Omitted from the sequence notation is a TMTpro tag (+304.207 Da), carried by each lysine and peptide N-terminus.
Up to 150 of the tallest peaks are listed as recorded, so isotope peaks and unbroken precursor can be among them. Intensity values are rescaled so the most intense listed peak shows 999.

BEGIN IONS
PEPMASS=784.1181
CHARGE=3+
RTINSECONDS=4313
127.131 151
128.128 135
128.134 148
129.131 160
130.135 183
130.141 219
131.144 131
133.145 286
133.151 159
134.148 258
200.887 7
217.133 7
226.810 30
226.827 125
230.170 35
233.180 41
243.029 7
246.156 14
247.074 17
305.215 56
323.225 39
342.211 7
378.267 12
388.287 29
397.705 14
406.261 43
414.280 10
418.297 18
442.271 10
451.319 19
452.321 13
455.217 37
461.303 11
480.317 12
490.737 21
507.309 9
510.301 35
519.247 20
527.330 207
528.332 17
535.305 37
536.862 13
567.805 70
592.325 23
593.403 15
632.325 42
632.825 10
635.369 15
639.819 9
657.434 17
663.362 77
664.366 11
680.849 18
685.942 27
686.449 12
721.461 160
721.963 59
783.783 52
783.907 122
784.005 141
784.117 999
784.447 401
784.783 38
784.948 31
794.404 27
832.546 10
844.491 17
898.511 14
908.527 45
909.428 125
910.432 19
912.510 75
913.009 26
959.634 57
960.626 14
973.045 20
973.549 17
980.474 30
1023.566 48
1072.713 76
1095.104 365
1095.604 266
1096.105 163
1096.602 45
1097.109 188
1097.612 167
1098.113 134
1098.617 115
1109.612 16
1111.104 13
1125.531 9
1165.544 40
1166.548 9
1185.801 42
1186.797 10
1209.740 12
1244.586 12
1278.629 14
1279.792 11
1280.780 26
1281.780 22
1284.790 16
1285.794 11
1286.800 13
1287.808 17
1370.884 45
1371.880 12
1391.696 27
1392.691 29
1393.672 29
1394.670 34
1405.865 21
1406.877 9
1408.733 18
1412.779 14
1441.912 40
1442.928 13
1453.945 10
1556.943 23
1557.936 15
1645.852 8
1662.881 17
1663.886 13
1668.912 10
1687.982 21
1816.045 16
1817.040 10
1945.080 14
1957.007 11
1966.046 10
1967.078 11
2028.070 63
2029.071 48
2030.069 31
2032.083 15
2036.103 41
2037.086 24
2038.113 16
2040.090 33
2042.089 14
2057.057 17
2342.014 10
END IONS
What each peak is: 246.156 y2, 527.330 y5, 959.634 y6, 480.317 y6^2, 1072.713 y7, 536.862 y7^2, 1185.801 y8, 593.403 y8^2, 657.434 y9^2, 1370.884 y10, 685.942 y10^2, 1441.912 y11, 721.461 y11^2, 1556.943 y12, 1687.982 y13, 844.491 y13^2, 1816.045 y15, 908.527 y15^2, 1945.080 y16, 973.045 y16^2, 406.261 b1, 535.305 b2, 592.325 b3, 663.362 b4, 794.404 b5, 909.428 b6, 980.474 b7, 1165.544 b9, 1278.629 b10, 912.510 b12^2, 342.211 y3-NH3, 510.301 y5-NH3, 378.267 a1, 507.309 a2, 635.369 a4, 784.117 precursor^3, 247.074 internal MD, 305.215 cleaved tag, 127.131 tag reporter, 128.128 tag reporter, 128.134 tag reporter, 129.131 tag reporter, 130.135 tag reporter, 130.141 tag reporter, 131.144 tag reporter, 133.145 tag reporter, 133.151 tag reporter, 134.148 tag reporter, 528.332 y5 13C, 664.366 b4 13C, 686.449 y10^2 13C, 721.963 y11^2 13C, 784.447 precursor^3 13C, 784.783 precursor^3 13C2, 910.432 b6 13C, 913.009 b12^2 13C, 973.549 y16^2 13C, 1166.548 b9 13C, 1186.797 y8 13C, 1371.880 y10 13C, 1442.928 y11 13C, 1557.936 y12 13C, 1817.040 y15 13C
Peptide: TEGAMDAGQLLKPALAR [confident]
Chemical formula: C90[13C]14H178N24[15N]4O30S
Precursor error: -0.5 ppm
Bond coverage: 13 of 16
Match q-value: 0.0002

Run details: Sampled organism(s): Bdellovibrio bacteriovorus HD100. Sample conditions: strain: HD100 and K-12 MG1655; material: cell pellet; genotype: wild type; medium: Ca/HEPES buffer. Digestion enzyme: trypsin. Instrument | Orbitrap Fusion Lumos.